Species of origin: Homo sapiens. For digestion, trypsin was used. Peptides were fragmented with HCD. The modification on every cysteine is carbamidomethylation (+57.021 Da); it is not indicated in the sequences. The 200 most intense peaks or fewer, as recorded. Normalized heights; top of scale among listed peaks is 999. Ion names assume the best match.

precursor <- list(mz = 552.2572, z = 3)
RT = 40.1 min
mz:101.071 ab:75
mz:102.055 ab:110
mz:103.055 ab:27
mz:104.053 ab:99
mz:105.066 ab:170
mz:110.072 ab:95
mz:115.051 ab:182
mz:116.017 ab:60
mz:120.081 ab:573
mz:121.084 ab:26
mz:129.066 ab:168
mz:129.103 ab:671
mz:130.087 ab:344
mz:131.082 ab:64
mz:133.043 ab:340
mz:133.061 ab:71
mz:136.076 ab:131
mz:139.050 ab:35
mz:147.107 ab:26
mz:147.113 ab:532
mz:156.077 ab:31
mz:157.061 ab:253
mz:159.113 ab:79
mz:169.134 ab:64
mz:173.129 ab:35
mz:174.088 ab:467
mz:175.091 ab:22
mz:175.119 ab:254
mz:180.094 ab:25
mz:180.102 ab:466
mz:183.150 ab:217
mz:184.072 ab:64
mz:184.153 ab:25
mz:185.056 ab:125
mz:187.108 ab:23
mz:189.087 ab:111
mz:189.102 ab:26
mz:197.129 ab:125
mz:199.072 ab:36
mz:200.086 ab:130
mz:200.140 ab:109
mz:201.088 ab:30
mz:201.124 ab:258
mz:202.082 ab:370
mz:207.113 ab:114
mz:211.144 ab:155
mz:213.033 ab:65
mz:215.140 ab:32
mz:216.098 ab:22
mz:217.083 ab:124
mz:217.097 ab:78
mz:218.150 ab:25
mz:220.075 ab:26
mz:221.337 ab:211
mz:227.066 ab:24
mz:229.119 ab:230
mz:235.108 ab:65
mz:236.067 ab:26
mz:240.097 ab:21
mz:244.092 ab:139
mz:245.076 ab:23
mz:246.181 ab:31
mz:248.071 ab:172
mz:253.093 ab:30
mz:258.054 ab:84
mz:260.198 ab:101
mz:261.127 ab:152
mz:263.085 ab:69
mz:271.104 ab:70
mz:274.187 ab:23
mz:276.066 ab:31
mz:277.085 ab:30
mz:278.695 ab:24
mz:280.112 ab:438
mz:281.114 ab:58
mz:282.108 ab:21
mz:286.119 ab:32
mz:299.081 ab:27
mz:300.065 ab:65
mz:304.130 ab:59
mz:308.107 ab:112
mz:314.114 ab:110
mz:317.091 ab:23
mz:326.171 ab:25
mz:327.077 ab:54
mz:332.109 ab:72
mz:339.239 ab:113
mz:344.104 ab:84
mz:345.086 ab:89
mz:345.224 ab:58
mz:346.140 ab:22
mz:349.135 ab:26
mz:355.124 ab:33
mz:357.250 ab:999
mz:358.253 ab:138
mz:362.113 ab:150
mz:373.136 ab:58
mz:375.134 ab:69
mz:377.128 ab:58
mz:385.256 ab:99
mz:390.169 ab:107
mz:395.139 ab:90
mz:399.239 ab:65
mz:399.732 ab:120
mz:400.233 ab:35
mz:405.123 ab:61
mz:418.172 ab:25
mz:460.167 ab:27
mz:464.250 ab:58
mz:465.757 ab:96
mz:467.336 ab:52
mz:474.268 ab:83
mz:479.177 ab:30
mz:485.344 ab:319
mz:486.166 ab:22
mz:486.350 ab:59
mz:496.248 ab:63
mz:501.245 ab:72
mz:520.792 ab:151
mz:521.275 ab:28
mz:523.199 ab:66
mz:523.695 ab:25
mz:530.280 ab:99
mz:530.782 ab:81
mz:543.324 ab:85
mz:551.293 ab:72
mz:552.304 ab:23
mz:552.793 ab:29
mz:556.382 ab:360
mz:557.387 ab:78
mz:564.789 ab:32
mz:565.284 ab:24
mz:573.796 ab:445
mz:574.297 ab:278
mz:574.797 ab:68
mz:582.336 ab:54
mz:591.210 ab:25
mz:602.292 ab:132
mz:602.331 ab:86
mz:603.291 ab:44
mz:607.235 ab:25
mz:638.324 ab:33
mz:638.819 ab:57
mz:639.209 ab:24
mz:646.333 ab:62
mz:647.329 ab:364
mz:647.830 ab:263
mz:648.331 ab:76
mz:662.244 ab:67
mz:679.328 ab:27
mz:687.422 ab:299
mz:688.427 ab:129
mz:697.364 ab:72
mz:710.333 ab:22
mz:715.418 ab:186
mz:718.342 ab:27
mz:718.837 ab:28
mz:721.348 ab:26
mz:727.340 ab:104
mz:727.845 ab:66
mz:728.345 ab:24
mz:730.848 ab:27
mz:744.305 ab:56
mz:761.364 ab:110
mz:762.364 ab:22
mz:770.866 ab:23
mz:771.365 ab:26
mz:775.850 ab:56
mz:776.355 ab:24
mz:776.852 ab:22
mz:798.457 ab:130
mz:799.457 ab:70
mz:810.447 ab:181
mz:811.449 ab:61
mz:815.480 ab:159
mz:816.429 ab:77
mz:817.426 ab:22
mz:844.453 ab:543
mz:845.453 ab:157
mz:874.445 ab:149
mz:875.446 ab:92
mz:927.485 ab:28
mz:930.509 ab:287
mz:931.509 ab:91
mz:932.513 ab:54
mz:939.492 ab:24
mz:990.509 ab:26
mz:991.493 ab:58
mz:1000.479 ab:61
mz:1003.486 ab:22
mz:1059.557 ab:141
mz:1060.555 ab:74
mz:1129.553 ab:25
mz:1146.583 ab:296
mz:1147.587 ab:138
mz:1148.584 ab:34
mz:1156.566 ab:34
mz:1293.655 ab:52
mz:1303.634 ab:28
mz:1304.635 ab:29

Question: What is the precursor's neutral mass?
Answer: From (m/z − 1.00728) × 3 we get 1653.750 Da.

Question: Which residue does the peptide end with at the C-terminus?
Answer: Lysine (K).

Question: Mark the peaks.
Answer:
  147.113 y1 +K
  260.198 y2 +I
  357.250 y3 +P
  485.344 y4 +K
  556.382 y5 +A
  278.695 y5++
  687.422 y6 +M
  815.480 y7 +Q
  930.509 y8 +D
  465.757 y8++
  1059.557 y9 +E
  530.280 y9++
  1146.583 y10 +S
  573.796 y10++
  1293.655 y11 +F
  647.329 y11++
  727.340 y12++ +C
  770.866 y13++ +S
  202.082 b2 +NS
  362.113 b3 +C
  129.103 y1-H2O
  130.087 y1-NH3
  339.239 y3-H2O
  467.336 y4-H2O
  798.457 y7-NH3
  399.732 y7-NH3++
  521.275 y9-H2O++
  1129.553 y10-NH3
  564.789 y10-H2O++
  638.324 y11-H2O++
  638.819 y11-NH3++
  718.342 y12-H2O++
  718.837 y12-NH3++
  184.072 b2-H2O
  185.056 b2-NH3
  344.104 b3-H2O
  345.086 b3-NH3
  174.088 a2
  183.150 int. PI-CO
  189.087 int. SE-CO
  199.072 int. SE-H2O
  200.140 int. AK
  207.113 int. FS-CO
  211.144 int. PI
  216.098 int. DQ-CO
  217.083 int. SE
  217.097 int. FS-H2O
  220.075 int. SC-CO
  227.066 int. ED-H2O
  235.108 int. FS
  244.092 int. DQ
  245.076 int. ED
  248.071 int. SC
  280.112 int. CF-CO
  308.107 int. CF
  332.109 int. SED
  355.124 int. EDQ-H2O
  373.136 int. EDQ
  375.134 int. DQM
  377.128 int. SCF-H2O
  395.139 int. SCF
  460.167 int. SEDQ
  479.177 int. FSED
  101.071 Imm-Q
  102.055 Imm-E
  104.053 Imm-M
  120.081 Imm-F
  133.043 Imm-C(cam)
  121.084 Imm-F iso1
  175.091 a2 iso1
  184.153 int. PI-CO iso1
  281.114 int. CF-CO iso1
  358.253 y3 iso1
  400.233 y7-NH3++ iso1
  486.350 y4 iso1
  530.782 y9++ iso1
  557.387 y5 iso1
  574.297 y10++ iso1
  574.797 y10++ iso2
  647.830 y11++ iso1
  648.331 y11++ iso2
  688.427 y6 iso1
  727.845 y12++ iso1
  728.345 y12++ iso2
  771.365 y13++ iso1
  799.457 y7-NH3 iso1
  931.509 y8 iso1
  932.513 y8 iso2
  1060.555 y9 iso1
  1147.587 y10 iso1
  1148.584 y10 iso2

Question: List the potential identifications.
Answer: {"NSCFSEDQMAKPIK": "99%"}
Looks chimeric with: LM(ox)ELQEAVR, 2+, precursor 552.79. Ions: y1 175.119, b2 261.127, y2 274.187, y3 345.224, b3 390.169, y4 474.268, y5 602.331, y7 844.453, y8 991.493